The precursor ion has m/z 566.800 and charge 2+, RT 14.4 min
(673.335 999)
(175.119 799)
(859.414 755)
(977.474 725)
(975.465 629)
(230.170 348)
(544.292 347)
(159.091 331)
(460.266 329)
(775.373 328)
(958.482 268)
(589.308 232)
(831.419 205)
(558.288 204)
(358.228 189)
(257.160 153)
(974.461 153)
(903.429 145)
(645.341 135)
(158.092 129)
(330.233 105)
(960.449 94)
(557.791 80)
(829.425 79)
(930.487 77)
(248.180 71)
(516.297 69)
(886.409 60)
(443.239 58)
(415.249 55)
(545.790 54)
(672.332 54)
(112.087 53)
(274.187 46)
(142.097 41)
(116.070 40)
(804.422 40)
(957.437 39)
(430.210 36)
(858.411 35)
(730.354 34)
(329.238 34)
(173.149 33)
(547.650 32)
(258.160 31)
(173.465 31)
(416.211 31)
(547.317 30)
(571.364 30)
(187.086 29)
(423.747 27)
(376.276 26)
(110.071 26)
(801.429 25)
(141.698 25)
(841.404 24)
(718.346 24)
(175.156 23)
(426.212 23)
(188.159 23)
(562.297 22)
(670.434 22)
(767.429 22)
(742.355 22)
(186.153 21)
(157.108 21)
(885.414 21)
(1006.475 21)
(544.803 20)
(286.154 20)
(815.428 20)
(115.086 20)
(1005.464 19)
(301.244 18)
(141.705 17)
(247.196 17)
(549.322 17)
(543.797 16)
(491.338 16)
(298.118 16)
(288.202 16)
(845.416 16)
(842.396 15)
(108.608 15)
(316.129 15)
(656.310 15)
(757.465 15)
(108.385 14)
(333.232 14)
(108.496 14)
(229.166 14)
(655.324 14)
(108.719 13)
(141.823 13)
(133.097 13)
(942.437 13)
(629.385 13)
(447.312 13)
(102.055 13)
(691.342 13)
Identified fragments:
- y1, 175.119
- y2, 274.187
- y3, 460.266
- y4, 589.308
- y5, 718.346
- y6, 775.373
- b1, 358.228
- b2, 415.249
- b3, 544.292
- b4, 673.335
- b5, 859.414
- b6, 958.482
- y1-H2O, 157.108
- y1-NH3, 158.092
- y2-NH3, 257.160
- y3-NH3, 443.239
- y4-H2O²⁺, 286.154
- b4-H2O, 655.324
- b4-NH3, 656.310
- b5-H2O, 841.404
- a1, 330.233
- a3, 516.297
- a4, 645.341
- a5, 831.419
- a6, 930.487
- parent-H2O²⁺, 557.791
- parent-NH3²⁺, 558.288
- internal-EW-H2O, 298.118
- internal-EW, 316.129
- Imm-E, 102.055
- Imm-R-NH3, 112.087
- Imm-W, 159.091
- intact tag, 230.170
Match: [TMT6plex]-QGEEWVR
Conf.: 99%
Modifications: a TMT 6/10/11-plex tag on the N-terminus
Formula: C47[13C]4H78N13[15N]O15
Monoisotopic mass: 1131.5876 Da
Share of listed intensity explained: 66%
Bond coverage: 6 of 6
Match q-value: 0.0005
Species: Chaetomium thermophilum
Order taken from the database: none
Looks chimeric with: [TMT6plex]-VLEVSSNR, 2+, precursor 566.83. Ions: y5 562.297, b3 571.364, b4 670.434, b5 757.465, y7 804.422

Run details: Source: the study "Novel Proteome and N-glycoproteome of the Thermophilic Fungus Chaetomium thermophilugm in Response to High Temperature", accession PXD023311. The sample originates from Thermochaetoides thermophila. Experimental condition: strain: CGMCC 3.17990; material: mycelium; medium: CCM medium; time: 3 days growth; temperature: 30, 50 and 55 °C mixed in one TMT set; fraction: 5. enzyme=trypsin. Mass spectrometer: Q Exactive Plus. Fragmentation method: HCD.